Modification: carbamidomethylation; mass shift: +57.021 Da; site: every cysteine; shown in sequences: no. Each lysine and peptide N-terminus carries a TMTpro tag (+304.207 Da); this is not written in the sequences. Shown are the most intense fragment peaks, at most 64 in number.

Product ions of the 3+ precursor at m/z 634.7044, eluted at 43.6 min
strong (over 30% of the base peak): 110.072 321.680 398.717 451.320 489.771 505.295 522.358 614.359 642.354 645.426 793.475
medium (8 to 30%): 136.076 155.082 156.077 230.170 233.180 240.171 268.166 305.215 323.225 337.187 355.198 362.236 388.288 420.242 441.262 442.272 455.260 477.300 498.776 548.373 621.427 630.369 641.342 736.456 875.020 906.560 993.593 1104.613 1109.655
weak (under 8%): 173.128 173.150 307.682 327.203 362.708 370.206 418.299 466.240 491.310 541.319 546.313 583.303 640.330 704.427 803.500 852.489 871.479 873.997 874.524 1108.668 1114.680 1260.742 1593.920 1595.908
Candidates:
1. GE[Methyl]HPGLSIGDVAK	90%
Mods: methylation on E2 | Chemical formula: C72[13C]14H142N18[15N]4O25 | Calculated monoisotopic mass: 1901.0868 Da | Share of listed intensity explained: 66% | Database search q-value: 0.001 | Stretches of unproven order: none
Fragment ions: 451.32 y1 | 522.36 y2 | 621.43 y3 | 736.46 y4 | 793.48 y5 | 906.56 y6 | 993.59 y7 | 1260.74 y10 | 362.24 b1 | 505.30 b2 | 642.35 b3 | 321.68 b3^2 | 370.21 b4^2 | 398.72 b5^2 | 455.26 b6^2 | 498.78 b7^2 | 641.34 b10^2 | 489.77 b7-18^2 | 546.31 b8-18^2 | 477.30 a2 | 614.36 a3 | 155.08 int PG | 268.17 int PGL | 355.20 int PGLS | 110.07 imm H | 305.22 tag ion

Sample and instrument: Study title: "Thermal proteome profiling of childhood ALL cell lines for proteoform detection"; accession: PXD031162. Organism of origin: Homo sapiens. The protease here was trypsin. Run on Q Exactive HF, fragmented with HCD.